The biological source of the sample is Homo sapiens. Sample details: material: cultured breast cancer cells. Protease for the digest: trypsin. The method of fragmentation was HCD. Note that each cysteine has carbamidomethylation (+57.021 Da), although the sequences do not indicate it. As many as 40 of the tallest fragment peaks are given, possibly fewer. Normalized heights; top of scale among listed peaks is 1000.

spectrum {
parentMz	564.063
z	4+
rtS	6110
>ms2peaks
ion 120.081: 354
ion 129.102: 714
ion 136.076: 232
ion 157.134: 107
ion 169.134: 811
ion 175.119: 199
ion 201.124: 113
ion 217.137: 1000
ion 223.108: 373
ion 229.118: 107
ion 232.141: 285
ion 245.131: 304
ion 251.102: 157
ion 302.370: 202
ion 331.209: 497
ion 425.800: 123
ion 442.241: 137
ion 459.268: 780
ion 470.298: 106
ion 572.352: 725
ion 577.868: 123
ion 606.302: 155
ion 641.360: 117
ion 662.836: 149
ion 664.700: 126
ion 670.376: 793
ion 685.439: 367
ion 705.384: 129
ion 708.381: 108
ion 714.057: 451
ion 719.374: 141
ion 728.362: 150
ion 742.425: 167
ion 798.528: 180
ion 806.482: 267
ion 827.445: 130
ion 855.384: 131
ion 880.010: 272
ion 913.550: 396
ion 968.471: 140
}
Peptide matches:
#1 IMSYFKEAELKDLLLQVGR, 0.99
Theoretical neutral mass: 2252.2239 Da | Share of listed intensity explained: 73% | Bond coverage: 15 of 18 | Neutral mass: 2252.223 Da | Stretches of unproven order: E7-E9, L10-K11
Peak annotations: 120.081 = imm F, 136.076 = imm Y, 175.119 = y1, 201.124 = int DL-CO, 217.137 = a2, 223.108 = int SY-CO, 229.118 = int DL, 232.141 = y2, 245.131 = b2, 251.102 = int SY, 331.209 = y3, 442.241 = y4-NH3, 459.268 = y4, 470.298 = int LKDL, 572.352 = y5, 577.868 = y10 2+, 641.360 = y16 3+, 670.376 = y17 3+, 685.439 = y6, 714.057 = y18 3+, 728.362 = b12 2+, 742.425 = y13 2+, 798.528 = y7, 806.482 = y14 2+, 880.010 = y15 2+, 913.550 = y8